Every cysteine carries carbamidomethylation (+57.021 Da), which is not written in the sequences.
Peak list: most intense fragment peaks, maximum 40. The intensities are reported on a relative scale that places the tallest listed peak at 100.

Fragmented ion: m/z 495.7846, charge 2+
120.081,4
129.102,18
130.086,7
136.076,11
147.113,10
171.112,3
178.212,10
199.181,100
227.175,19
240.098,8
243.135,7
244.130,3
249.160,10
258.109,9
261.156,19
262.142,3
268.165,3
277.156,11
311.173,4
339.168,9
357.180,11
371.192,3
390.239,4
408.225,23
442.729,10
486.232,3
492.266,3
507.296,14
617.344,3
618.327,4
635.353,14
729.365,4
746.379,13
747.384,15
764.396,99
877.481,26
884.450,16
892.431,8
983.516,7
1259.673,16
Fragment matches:
147.113	y1 +K
261.156	y2 +N
408.225	y3 +F
507.296	y4 +V
635.353	y5 +Q
764.396	y6 +E
877.481	y7 +I
227.175	b2 +LI
129.102	y1-H2O
130.086	y1-NH3
244.130	y2-NH3
618.327	y5-NH3
746.379	y6-H2O
199.181	a2
240.098	internal-EQ-H2O
243.135	internal-IE
258.109	internal-EQ
339.168	internal-EQV-H2O
357.180	internal-EQV
371.192	internal-IEQ
120.081	F immonium
Ranked matches:
  LIEQVFNK | 99%
Chemical formula: C46H75N11O13
Precursor mass error: +0.1 ppm
Matched intensity: 75%
Precursor neutral mass: 989.555 Da
Residues whose order the peaks leave open: none

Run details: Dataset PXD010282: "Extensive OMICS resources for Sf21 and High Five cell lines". Species in the dataset: Spodoptera frugiperda and Trichoplusia ni. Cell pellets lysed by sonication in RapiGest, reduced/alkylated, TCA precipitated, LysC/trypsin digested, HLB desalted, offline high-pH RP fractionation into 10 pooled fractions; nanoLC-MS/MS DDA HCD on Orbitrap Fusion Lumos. Sample conditions: strain: High Five; material: cells; extract: tryptic peptides, high pH reversed-phase prefractionated; method: MaxQuant Andromeda peak list, HCD FTMS. Proteins were proteolysed with trypsin. These are deconvoluted peaks, so an ion of higher charge, the precursor included, can appear at its 1+ m/z.